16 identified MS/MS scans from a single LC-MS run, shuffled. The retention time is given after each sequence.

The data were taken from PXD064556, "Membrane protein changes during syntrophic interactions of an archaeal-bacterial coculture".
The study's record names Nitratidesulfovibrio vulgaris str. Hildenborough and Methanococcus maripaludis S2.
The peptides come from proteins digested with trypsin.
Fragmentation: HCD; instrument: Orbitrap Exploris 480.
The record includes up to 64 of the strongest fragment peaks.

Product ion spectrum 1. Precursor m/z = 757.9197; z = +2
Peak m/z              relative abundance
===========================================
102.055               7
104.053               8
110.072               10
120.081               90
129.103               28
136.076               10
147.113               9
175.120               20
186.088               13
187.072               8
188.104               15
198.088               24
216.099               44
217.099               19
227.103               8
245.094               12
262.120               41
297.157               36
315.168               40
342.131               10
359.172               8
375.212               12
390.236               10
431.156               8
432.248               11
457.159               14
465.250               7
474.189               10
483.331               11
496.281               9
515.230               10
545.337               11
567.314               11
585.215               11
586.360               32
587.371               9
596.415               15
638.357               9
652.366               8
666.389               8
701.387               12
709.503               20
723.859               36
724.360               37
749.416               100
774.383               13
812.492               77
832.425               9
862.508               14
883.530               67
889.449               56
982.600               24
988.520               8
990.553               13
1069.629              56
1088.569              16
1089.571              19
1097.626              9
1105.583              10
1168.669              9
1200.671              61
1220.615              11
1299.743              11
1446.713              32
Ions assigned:
y1 147.113
y4 432.248
y5 545.337
y8 812.492
y9 883.530
y10 982.600
y11 1069.629
y12 1200.671
y13 1299.743
b2 216.099
b3 315.168
y1-H2O 129.103
b2-H2O 198.088
b3-H2O 297.157
b5-H2O 515.230
a2 188.104
int DA 187.072
int PAVID 496.281
int PAVIDA 567.314
immonium M 104.053
Match: NTVMSVAPAVIDAVK (99%)
Looks chimeric with: KAAVILISDGEANVGMDPVTAAK/3 at m/z 757.41, with y4 390.236, b5 483.331, y6 586.360, b6 596.415, y7 701.387, b7 709.503, y8 832.425, y9 889.449, y10 988.520, b11 1097.626, b12 1168.669
tR = 33.1 min

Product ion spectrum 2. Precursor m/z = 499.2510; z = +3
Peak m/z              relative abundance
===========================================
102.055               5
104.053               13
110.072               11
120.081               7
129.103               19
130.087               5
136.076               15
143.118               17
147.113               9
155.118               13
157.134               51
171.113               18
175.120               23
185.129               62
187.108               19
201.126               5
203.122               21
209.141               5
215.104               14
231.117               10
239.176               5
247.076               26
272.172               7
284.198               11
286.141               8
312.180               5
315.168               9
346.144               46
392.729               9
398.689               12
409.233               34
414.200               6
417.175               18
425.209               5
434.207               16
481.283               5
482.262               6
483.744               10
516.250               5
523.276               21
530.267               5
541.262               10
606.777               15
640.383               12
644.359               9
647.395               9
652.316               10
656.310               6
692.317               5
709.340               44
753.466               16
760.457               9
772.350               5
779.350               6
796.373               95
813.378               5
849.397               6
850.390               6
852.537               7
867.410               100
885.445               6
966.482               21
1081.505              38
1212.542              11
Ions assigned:
y1 175.120
y2 312.180
y3 409.233
y4 523.276
y5 652.316
y6 709.340
y7 796.373
y7^2+ 398.689
y8 867.410
y8^2+ 434.207
y9 966.482
y9^2+ 483.744
y10 1081.505
y10^2+ 541.262
y11 1212.542
y11^2+ 606.777
y12^2+ 656.310
b2 185.129
b3 284.198
b5 530.267
y6-NH3 692.317
y7-NH3 779.350
y8-H2O 849.397
y8-NH3 850.390
a2 157.134
int AV-CO 143.118
int AV 171.113
int DV-CO 187.108
int VM-CO 203.122
int DV 215.104
int VM 231.117
int MD 247.076
int DVA 286.141
int VASG 315.168
int VMD 346.144
immonium E 102.055
immonium M 104.053
immonium H 110.072
Match: IAVMDVASGENPHR (99%)
tR = 18.8 min

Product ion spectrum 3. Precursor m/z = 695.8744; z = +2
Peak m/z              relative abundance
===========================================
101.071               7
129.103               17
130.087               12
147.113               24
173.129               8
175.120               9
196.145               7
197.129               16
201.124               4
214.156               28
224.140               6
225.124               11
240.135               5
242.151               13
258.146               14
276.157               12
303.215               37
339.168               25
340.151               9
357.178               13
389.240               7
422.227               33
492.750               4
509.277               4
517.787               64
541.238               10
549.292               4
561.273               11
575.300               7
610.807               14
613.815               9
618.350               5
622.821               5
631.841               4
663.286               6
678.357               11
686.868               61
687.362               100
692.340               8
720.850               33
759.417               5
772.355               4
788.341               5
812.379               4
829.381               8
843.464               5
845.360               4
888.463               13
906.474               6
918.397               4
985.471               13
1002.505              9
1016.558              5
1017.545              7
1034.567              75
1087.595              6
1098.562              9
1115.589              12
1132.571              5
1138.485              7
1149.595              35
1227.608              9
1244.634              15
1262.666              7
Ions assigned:
y1 147.113
y2 276.157
y3 389.240
y5 618.350
y8 1034.567
y8^2+ 517.787
y9 1149.595
y9^2+ 575.300
y10^2+ 631.841
b2 242.151
b3 357.178
b8 1002.505
b9 1115.589
b10 1244.634
b10^2+ 622.821
y1-H2O 129.103
y1-NH3 130.087
y2-H2O 258.146
y8-H2O 1016.558
y8-NH3 1017.545
y8-NH3^2+ 509.277
y9-NH3 1132.571
b2-H2O 224.140
b2-NH3 225.124
b3-H2O 339.168
b3-NH3 340.151
b8-NH3 985.471
b8-H2O^2+ 492.750
b9-NH3 1098.562
b9-H2O^2+ 549.292
b10-NH3 1227.608
b10-H2O^2+ 613.815
a1 101.071
a2 214.156
a9 1087.595
p-H2O^2+ 686.868
p-NH3^2+ 687.362
int PYRTQL 759.417
Match: QLDPYRTQLEK (99%)
tR = 16.3 min

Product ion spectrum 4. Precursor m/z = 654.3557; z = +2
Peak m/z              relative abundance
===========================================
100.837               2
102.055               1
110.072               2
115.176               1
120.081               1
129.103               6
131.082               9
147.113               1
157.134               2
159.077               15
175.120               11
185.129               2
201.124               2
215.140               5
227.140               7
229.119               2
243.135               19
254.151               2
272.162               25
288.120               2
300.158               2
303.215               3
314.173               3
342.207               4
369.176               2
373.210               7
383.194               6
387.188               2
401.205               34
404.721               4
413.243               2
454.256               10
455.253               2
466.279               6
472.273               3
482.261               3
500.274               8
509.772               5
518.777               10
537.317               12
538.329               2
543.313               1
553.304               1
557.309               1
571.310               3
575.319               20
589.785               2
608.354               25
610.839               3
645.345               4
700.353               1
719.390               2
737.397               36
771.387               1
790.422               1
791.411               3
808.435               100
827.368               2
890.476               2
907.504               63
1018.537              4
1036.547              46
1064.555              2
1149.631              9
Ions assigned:
y1 175.120
y2 303.215
y3 466.279
y4 537.317
y5 608.354
y6 737.397
y7 808.435
y7^2+ 404.721
y8 907.504
y8^2+ 454.256
y9 1036.547
y9^2+ 518.777
y10 1149.631
y10^2+ 575.319
y11^2+ 610.839
b2 159.077
b3 272.162
b4 401.205
b5 500.274
b6 571.310
b7 700.353
b8 771.387
y6-H2O 719.390
y7-H2O 790.422
y7-NH3 791.411
y8-NH3 890.476
y9-H2O 1018.537
y9-H2O^2+ 509.772
b3-H2O 254.151
b4-H2O 383.194
b5-H2O 482.261
b6-H2O 553.304
a2 131.082
a4 373.210
a6 543.313
p-H2O^2+ 645.345
int AL-CO 157.134
int AL 185.129
int EV-CO 201.124
int LE-CO 215.140
int EV 229.119
int LE 243.135
int EVA 300.158
int ALE 314.173
int ALEV 413.243
immonium E 102.055
Match: SALEVAEAAYKR (99%)
tR = 22.6 min

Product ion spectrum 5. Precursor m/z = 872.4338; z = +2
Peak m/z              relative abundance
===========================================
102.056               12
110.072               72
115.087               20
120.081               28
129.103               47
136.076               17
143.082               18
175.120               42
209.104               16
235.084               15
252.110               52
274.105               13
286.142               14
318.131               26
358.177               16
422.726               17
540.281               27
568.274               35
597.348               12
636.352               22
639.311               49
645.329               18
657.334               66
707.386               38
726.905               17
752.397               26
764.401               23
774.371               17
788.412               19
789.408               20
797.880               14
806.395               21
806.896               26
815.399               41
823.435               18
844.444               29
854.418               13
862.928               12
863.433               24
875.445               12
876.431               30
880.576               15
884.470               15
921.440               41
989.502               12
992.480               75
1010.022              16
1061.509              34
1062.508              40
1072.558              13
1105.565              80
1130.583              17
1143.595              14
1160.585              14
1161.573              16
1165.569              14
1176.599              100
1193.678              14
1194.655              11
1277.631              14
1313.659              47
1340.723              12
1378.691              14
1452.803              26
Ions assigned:
y1 175.120
y4 645.329
y5 774.371
y6 921.440
y7 992.480
y8 1105.565
y9 1176.599
y10 1313.659
y10^2+ 657.334
y12^2+ 764.401
b3 318.131
b5 568.274
b6 639.311
b7 752.397
b8 823.435
a5 540.281
p-H2O^2+ 863.433
int HA 209.104
immonium E 102.056
immonium H 110.072
immonium F 120.081
Match: TDTLHALAFEFWHR (90%)
tR = 38.9 min

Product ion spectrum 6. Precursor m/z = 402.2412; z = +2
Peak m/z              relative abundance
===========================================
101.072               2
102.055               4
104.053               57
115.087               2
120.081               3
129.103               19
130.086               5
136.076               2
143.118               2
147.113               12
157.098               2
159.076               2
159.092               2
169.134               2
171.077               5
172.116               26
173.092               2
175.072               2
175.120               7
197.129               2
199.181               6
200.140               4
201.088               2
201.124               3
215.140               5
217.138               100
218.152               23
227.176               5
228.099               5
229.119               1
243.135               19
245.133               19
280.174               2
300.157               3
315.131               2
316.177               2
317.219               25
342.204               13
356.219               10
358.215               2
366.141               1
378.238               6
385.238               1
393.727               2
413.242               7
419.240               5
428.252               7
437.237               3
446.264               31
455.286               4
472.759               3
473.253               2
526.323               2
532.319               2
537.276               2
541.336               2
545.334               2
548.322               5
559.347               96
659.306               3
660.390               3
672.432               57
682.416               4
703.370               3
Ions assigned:
y1 147.113
y2 218.152
y3 317.219
y4 446.264
y5 559.347
y5^2+ 280.174
y6 672.432
b2 245.133
b3 358.215
y1-H2O 129.103
y1-NH3 130.086
y2-H2O 200.140
y2-NH3 201.124
y4-H2O 428.252
y5-H2O 541.336
a2 217.138
p-NH3^2+ 393.727
int LI-CO 199.181
int IE-CO 215.140
int LI 227.176
int EV 229.119
int IE 243.135
int EVA 300.157
int IEV 342.204
int LIE 356.219
int IEVA 413.242
int LIEV 455.286
immonium E 102.055
immonium M 104.053
Match: MLIEVAK (99%)
tR = 21.2 min

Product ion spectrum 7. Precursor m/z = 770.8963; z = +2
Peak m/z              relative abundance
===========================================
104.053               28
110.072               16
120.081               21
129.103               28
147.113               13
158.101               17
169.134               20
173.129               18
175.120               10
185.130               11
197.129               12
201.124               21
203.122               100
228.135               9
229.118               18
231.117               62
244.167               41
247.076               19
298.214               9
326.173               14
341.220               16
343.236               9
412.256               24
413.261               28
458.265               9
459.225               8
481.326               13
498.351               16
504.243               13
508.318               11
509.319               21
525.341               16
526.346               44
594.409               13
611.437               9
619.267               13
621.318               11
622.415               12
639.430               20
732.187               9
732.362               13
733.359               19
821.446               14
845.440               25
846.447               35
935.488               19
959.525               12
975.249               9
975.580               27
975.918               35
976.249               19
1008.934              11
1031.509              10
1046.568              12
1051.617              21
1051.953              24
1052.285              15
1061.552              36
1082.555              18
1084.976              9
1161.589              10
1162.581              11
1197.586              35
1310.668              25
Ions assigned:
y1 147.113
y2 244.167
y3 343.236
y4 458.265
y7 821.446
y8 935.488
y9 1082.555
y10 1197.586
y11 1310.668
b2 231.117
b4 459.225
y1-H2O 129.103
a2 203.122
immonium M 104.053
immonium F 120.081
Match: MVIDFNSLYDVPK (99%)
tR = 39.0 min

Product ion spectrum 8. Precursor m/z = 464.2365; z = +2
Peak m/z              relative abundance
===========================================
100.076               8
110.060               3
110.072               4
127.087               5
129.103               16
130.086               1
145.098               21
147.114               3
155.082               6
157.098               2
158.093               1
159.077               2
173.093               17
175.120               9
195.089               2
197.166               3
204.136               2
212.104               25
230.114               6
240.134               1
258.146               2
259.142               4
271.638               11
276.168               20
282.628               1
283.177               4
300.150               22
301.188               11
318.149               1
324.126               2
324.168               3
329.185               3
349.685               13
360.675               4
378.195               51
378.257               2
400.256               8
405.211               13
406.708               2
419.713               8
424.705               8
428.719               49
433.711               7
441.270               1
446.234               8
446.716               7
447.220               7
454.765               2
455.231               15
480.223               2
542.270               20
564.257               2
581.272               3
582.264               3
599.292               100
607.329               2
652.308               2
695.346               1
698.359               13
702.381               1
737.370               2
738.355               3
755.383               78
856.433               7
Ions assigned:
y1 175.120
y2 276.168
y3 405.211
y4 542.270
y4^2+ 271.638
y5 599.292
y5^2+ 300.150
y6 698.359
y6^2+ 349.685
y7 755.383
y7^2+ 378.195
y8 856.433
y8^2+ 428.719
b2 173.093
b3 230.114
b4 329.185
b7 652.308
y1-NH3 158.093
y2-NH3 259.142
y5-NH3 582.264
y7-H2O 737.370
y7-NH3 738.355
y8-H2O^2+ 419.713
b2-H2O 155.082
b3-H2O 212.104
a2 145.098
a4 301.188
p-H2O^2+ 455.231
int GV-CO 129.103
int GV 157.098
int TG 159.077
int GH 195.089
int TGV-H2O 240.134
int TGV 258.146
immonium H 110.072
Match: ATGVGHETR (99%)
tR = 6.7 min

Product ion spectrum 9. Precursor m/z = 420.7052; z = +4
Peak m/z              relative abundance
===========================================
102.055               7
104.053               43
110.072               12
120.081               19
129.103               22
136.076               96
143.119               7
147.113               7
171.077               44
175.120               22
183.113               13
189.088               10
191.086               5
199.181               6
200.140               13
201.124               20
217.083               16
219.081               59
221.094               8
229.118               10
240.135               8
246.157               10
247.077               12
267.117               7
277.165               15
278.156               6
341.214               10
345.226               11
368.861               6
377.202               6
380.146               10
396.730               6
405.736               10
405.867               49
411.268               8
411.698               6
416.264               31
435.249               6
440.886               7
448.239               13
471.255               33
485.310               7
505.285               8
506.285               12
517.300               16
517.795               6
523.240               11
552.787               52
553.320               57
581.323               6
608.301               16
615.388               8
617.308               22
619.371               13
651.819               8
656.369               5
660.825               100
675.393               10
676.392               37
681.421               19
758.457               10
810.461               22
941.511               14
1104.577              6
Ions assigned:
y1 175.120
y2 246.157
y3 345.226
y4 416.264
y5 553.320
y5^2+ 277.165
y6 681.421
y6^2+ 341.214
y7 810.461
y7^2+ 405.736
y8 941.511
y8^2+ 471.255
y9 1104.577
y9^2+ 552.787
y9^3+ 368.861
y10^2+ 617.308
y11^2+ 660.825
y11^3+ 440.886
b2 229.118
y7-H2O^2+ 396.730
y10-H2O^2+ 608.301
y11-H2O^2+ 651.819
a2 201.124
int SE-CO 189.088
int MS-CO 191.086
int SE 217.083
int MS 219.081
int DM 247.077
int SEY 380.146
immonium E 102.055
immonium M 104.053
immonium H 110.072
immonium Y 136.076
Match: LDMSEYMEKHAVAR (99%)
tR = 22.3 min

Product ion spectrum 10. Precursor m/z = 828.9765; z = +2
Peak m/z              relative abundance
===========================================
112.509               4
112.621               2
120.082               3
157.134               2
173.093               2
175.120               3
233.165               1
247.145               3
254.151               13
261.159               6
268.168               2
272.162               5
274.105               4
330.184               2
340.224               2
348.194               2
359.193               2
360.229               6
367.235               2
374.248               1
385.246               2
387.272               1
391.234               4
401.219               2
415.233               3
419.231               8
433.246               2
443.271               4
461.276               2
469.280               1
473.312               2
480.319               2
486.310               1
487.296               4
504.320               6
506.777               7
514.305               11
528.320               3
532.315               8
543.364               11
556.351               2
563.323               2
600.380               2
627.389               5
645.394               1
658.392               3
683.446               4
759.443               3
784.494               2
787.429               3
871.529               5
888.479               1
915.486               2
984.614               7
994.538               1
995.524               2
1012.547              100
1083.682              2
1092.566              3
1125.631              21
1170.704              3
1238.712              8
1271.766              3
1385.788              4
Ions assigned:
y1 175.120
y3 387.272
y5 543.364
y6 658.392
y7 787.429
y8 915.486
y9 1012.547
y9^2+ 506.777
y10 1125.631
y10^2+ 563.323
y11 1238.712
y12 1385.788
b2 173.093
b3 272.162
b4 419.231
b5 532.315
b6 645.394
y9-H2O 994.538
y9-NH3 995.524
b3-H2O 254.151
b4-H2O 401.219
b5-H2O 514.305
b6-H2O 627.389
a4 391.234
a5 504.320
int FL-CO 233.165
int VF 247.145
int FL 261.159
int TVF-H2O 330.184
int TVF 348.194
int FLL 374.248
int TVFL 461.276
immonium F 120.082
Match: ATVFLLPQEDGVLVR (99%)
Looks chimeric with: SEGLTSVLSTPLIVGGK/2 at m/z 829.48, with b3 274.105, y4 360.229, y5 473.312, y7 683.446, y8 784.494, y9 871.529, y10 984.614, y11 1083.682, y13 1271.766
tR = 37.8 min

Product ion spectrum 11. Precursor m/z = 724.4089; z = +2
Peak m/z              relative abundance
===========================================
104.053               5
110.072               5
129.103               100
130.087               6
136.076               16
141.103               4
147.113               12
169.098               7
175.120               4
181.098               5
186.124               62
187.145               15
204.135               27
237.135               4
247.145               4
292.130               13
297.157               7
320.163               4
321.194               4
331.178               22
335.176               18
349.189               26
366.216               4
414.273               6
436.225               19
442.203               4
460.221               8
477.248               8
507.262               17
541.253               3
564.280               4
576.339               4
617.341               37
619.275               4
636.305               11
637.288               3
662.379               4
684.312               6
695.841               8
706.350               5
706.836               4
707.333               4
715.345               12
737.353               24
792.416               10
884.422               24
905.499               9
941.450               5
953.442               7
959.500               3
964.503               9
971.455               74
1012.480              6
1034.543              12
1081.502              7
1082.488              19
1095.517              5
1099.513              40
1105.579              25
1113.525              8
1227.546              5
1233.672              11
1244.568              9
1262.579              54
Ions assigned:
y1 147.113
y5 576.339
y7 792.416
y8 905.499
y9 1034.543
y10 1105.579
y11 1233.672
y11^2+ 617.341
b4 414.273
b9 959.500
y1-H2O 129.103
y1-NH3 130.087
a2 187.145
Match: TIKAELSESTLQK (99%)
Looks chimeric with: GKYQSFTEATMGK/2 at m/z 724.35, with b2 186.124, y2 204.135, y3 335.176, b3 349.189, y4 436.225, b4 477.248, y5 507.262, b5 564.280, y6 636.305, y7 737.353, y8 884.422, y9 971.455, b9 1012.480, y10 1099.513, b10 1113.525, b11 1244.568, y11 1262.579
tR = 17.2 min

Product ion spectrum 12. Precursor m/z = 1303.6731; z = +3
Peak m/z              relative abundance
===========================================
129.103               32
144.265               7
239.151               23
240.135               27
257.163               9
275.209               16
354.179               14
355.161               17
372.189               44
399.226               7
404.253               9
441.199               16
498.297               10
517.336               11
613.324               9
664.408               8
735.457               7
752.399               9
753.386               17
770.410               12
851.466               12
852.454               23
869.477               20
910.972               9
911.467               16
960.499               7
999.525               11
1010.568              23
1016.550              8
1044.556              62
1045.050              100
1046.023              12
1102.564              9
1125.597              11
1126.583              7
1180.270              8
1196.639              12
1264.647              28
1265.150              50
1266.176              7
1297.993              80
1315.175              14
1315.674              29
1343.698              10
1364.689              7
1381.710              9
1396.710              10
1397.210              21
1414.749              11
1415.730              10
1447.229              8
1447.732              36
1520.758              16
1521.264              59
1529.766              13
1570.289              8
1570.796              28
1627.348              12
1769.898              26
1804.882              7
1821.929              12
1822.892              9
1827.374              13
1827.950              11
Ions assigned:
y2 275.209
y3 404.253
y4 517.336
y5 664.408
y8 1010.568
y9 1125.597
y10 1196.639
y11 1343.698
y12 1414.749
y13 1529.766
y15^2+ 910.972
y16^2+ 960.499
y18^2+ 1044.556
y22^2+ 1264.647
y23^2+ 1315.175
y24^2+ 1396.710
y25^2+ 1447.229
y26^2+ 1520.758
y27^2+ 1570.289
b2 257.163
b3 372.189
b7 770.410
b8 869.477
b9 1016.550
b12 1381.710
b16^2+ 911.467
b19^2+ 1045.050
b20^2+ 1126.583
y1-H2O 129.103
b2-H2O 239.151
b2-NH3 240.135
b3-H2O 354.179
b3-NH3 355.161
b7-H2O 752.399
b7-NH3 753.386
b8-H2O 851.466
b8-NH3 852.454
b9-NH3 999.525
b12-NH3 1364.689
b16-NH3 1804.882
p-NH3^3+ 1297.993
int PSTL 399.226
int PVED 441.199
int PSTLV 498.297
y22^2+ isotope 1265.150
y23^2+ isotope 1315.674
y24^2+ isotope 1397.210
y27^2+ isotope 1570.796
Match: QKDPSTLVFTYTPVEDPAVYKDAFADFQAFLEKK (99%)
tR = 50.2 min

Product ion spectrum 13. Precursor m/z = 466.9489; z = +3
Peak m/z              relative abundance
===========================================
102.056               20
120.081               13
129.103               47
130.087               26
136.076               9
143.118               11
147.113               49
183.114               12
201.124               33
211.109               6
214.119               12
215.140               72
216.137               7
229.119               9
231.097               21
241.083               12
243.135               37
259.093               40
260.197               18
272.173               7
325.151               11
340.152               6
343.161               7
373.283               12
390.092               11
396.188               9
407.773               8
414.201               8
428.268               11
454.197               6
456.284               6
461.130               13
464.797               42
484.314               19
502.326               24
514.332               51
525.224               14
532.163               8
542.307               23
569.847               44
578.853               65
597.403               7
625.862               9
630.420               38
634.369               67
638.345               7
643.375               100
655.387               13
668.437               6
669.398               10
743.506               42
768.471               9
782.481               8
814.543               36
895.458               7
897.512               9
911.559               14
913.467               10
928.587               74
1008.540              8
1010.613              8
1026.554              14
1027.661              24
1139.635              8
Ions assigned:
y1 147.113
y2 260.197
y3 373.283
y4 502.326
y5 630.420
y6 743.506
y7 814.543
y7^2+ 407.773
y8 928.587
y8^2+ 464.797
y9 1027.661
y9^2+ 514.332
y10^2+ 578.853
y11^2+ 643.375
b2 243.135
b8 897.512
b9 1026.554
b10 1139.635
y1-H2O 129.103
y1-NH3 130.087
y4-H2O 484.314
y8-NH3 911.559
y8-NH3^2+ 456.284
y10-H2O^2+ 569.847
y11-H2O^2+ 634.369
b9-H2O 1008.540
a2 215.140
int EV-CO 201.124
int EV-H2O 211.109
int VN 214.119
int EV 229.119
int EE-CO 231.097
int EE-H2O 241.083
int EE 259.093
int EVN-H2O 325.151
int EVN 343.161
int EVNA 414.201
immonium E 102.056
Match: IEEVNALKELLK (99%)
tR = 32.8 min

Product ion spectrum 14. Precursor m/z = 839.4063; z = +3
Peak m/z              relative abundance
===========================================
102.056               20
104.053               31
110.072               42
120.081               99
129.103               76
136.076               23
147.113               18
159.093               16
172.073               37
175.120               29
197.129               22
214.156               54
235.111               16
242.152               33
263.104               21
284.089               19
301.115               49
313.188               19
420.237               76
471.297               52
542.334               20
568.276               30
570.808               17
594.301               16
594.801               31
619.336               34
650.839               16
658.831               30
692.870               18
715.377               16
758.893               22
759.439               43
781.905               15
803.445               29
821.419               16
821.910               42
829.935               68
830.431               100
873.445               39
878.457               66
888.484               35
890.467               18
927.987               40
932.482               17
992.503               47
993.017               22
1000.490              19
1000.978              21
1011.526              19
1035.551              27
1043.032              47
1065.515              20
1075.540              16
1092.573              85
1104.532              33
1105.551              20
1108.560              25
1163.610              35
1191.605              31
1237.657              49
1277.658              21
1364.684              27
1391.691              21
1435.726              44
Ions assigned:
y1 147.113
y8 890.467
y10^2+ 570.808
y11 1237.657
y11^2+ 619.336
y12^2+ 692.870
y14^2+ 821.910
y15^2+ 878.457
y16^2+ 927.987
y17^2+ 992.503
y18^2+ 1043.032
y19^2+ 1108.560
b2 172.073
b3 301.115
y1-H2O 129.103
y8-NH3 873.445
b3-NH3 284.089
immonium E 102.056
immonium M 104.053
immonium H 110.072
immonium F 120.081
Match: GNEMTEVIEEFPHLDDIKTGNK (99%)
Looks chimeric with: QIASNAGFEGSIVVER/2 at m/z 838.94, with y1 175.120, b2 242.152, b3 313.188, y7 759.439, y8 888.484, y9 1035.551, y10 1092.573, y11 1163.610, y12 1277.658, y13 1364.684, y14 1435.726
tR = 36.0 min

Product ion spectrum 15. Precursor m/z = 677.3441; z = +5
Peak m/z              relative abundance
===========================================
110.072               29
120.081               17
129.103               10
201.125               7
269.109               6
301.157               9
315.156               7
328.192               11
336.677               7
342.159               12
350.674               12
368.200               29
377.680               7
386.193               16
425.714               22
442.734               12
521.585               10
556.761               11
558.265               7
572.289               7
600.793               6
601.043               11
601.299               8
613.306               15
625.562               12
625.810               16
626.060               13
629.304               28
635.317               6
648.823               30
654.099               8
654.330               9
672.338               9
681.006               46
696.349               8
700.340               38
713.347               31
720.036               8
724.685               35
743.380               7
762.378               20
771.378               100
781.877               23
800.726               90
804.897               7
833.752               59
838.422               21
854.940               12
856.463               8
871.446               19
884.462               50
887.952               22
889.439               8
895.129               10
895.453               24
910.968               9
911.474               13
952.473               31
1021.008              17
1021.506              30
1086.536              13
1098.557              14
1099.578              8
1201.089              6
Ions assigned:
y6^2+ 368.200
y7^2+ 425.714
y9^2+ 556.761
y10^2+ 613.306
y11^2+ 648.823
y12^2+ 713.347
y13^2+ 781.877
y13^3+ 521.585
y14^2+ 838.422
y15^2+ 887.952
y16^2+ 952.473
y16^3+ 635.317
y17^2+ 1021.008
y17^3+ 681.006
y18^2+ 1086.536
y18^3+ 724.685
y19^3+ 762.378
y20^3+ 800.726
y21^3+ 833.752
y22^3+ 871.446
y23^3+ 895.129
b5 558.265
b6 629.304
b6^2+ 315.156
b7 700.340
b7^2+ 350.674
b8 771.378
b8^2+ 386.193
b9 884.462
b9^2+ 442.734
b11 1098.557
b15^2+ 804.897
b17^2+ 910.968
b19^3+ 696.349
b20^3+ 720.036
b7-NH3^2+ 342.159
b8-NH3^2+ 377.680
a8 743.380
a9 856.463
int MH 269.109
immonium H 110.072
immonium F 120.081
b17^2+ isotope 911.474
y17^2+ isotope 1021.506
Match: ATRDNAAALVDIMHEVLHEALFDDAERFGR (99%)
tR = 50.6 min

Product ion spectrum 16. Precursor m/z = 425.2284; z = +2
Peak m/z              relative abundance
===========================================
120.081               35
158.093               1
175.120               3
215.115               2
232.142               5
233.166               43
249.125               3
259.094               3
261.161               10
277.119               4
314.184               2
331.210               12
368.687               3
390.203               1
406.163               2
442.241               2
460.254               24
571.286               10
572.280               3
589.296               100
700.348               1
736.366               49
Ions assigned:
y1 175.120
y2 232.142
y3 331.210
y4 460.254
y5 589.296
y6 736.366
y6^2+ 368.687
b2 261.161
b3 390.203
y1-NH3 158.093
y2-NH3 215.115
y3-NH3 314.184
y4-H2O 442.241
y5-H2O 571.286
a2 233.166
int FE-CO 249.125
int EE 259.094
int FE 277.119
int FEE 406.163
immonium F 120.081
Match: LFEEVGR (99%)
tR = 19.0 min